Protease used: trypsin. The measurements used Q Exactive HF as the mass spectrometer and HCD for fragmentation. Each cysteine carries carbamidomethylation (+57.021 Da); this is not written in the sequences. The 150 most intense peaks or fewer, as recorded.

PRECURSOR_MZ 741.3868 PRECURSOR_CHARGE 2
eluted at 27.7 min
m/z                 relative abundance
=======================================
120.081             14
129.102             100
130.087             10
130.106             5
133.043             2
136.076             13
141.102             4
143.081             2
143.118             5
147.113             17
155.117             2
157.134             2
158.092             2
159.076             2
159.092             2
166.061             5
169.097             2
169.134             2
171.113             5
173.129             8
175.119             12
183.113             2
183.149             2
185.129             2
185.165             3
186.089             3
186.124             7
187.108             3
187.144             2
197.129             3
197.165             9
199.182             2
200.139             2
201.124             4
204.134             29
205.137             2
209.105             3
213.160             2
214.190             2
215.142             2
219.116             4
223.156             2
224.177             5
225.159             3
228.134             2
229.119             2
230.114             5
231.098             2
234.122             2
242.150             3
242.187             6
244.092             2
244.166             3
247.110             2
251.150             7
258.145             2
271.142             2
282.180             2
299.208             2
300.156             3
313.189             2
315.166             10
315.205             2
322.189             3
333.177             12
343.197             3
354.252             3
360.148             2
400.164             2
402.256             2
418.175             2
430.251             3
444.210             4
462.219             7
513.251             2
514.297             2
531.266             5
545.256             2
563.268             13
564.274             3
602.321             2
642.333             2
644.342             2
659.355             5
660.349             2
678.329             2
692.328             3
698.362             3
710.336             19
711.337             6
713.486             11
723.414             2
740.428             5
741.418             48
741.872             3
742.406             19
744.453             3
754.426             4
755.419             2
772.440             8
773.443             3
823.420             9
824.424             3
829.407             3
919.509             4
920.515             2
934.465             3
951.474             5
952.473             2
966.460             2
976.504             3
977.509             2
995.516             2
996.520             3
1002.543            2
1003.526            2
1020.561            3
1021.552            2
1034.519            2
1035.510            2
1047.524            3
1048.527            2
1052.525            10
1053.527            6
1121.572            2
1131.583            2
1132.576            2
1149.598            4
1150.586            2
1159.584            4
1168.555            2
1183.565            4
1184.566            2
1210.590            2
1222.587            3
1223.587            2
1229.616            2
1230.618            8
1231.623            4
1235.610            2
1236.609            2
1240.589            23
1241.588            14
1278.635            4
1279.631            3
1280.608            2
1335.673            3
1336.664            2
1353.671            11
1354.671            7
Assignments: {"147.113": "y1 +K", "204.134": "y2 +G", "333.177": "y3 +E", "462.219": "y4 +E", "563.268": "y5 +T", "710.336": "y6 +F", "823.420": "y7 +I", "951.474": "y8 +Q", "1052.525": "y9 +T", "1183.565": "y10 +M", "1240.589": "y11 +G", "1353.671": "y12 +L", "242.187": "b2 +KL", "299.208": "b3 +G", "430.251": "b4 +M", "659.355": "b6 +TQ", "772.440": "b7 +I", "919.509": "b8 +F", "1020.561": "b9 +T", "1149.598": "b10 +E", "1278.635": "b11 +E", "1335.673": "b12 +G", "129.102": "y1-H2O", "130.087": "y1-NH3", "186.124": "y2-H2O", "187.108": "y2-NH3", "315.166": "y3-H2O", "444.210": "y4-H2O", "545.256": "y5-H2O", "692.328": "y6-H2O", "1034.519": "y9-H2O", "1222.587": "y11-H2O", "224.177": "b2-H2O", "225.159": "b2-NH3", "282.180": "b3-NH3", "642.333": "b6-NH3", "754.426": "b7-H2O", "755.419": "b7-NH3", "1002.543": "b9-H2O", "1003.526": "b9-NH3", "1131.583": "b10-H2O", "214.190": "a2", "402.256": "a4", "143.118": "internal LG-CO", "171.113": "internal LG", "230.114": "internal TQ", "231.098": "internal TE", "242.150": "internal QI", "343.197": "internal TQI", "418.175": "internal GMTQ", "120.081": "F immonium", "130.106": "y1-H2O iso1", "205.137": "y2 iso1", "564.274": "y5 iso1", "711.337": "y6 iso1", "773.443": "b7 iso1", "824.424": "y7 iso1", "920.515": "b8 iso1", "952.473": "y8 iso1", "1053.527": "y9 iso1", "1184.566": "y10 iso1", "1223.587": "y11-H2O iso1", "1241.588": "y11 iso1", "1279.631": "b11 iso1", "1354.671": "y12 iso1"}
Hits:
1. KLGMTQIFTEEGK, near certain
Mass error: -0.3 ppm